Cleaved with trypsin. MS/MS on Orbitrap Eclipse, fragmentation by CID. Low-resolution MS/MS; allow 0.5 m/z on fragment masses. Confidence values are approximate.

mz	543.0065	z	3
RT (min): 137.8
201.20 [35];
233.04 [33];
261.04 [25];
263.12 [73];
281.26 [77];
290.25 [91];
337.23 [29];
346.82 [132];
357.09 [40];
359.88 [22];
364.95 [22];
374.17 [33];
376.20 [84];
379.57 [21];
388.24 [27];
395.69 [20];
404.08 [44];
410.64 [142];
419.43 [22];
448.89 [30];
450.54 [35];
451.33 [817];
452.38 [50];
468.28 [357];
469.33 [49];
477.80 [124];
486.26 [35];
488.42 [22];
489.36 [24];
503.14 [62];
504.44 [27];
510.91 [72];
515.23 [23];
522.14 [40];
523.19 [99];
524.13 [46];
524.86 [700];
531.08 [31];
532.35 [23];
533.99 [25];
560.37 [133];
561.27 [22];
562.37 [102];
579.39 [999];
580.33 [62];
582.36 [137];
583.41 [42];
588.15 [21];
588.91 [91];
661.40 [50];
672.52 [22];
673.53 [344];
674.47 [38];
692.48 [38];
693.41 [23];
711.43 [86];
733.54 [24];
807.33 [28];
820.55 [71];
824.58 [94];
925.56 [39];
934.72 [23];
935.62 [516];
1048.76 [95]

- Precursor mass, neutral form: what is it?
  1625.998 Da. Working: subtract the proton mass 1.00728 from the m/z, then multiply by 3.

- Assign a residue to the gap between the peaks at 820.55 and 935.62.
  The spacing of 115.07 matches aspartate (D), whose residue mass is 115.03.

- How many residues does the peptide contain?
  It has 9 residues.

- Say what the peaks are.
  451.33 y1 | 579.39 y2 | 290.25 y2(2+) | 692.48 y3 | 346.82 y3(2+) | 477.80 y5(2+) | 376.20 b1 | 489.36 b2 | 560.37 b3 | 673.53 b4 | 337.23 b4(2+) | 820.55 b5 | 410.64 b5(2+) | 935.62 b6 | 468.28 b6(2+) | 1048.76 b7 | 524.86 b7(2+) | 588.91 b8(2+) | 562.37 y2-NH3 | 532.35 a3 | 452.38 y1+i | 561.27 b3+i | 580.33 y2+i

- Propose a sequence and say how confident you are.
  {"[TMTpro]-ALALFDIQK[TMTpro]": 0.99}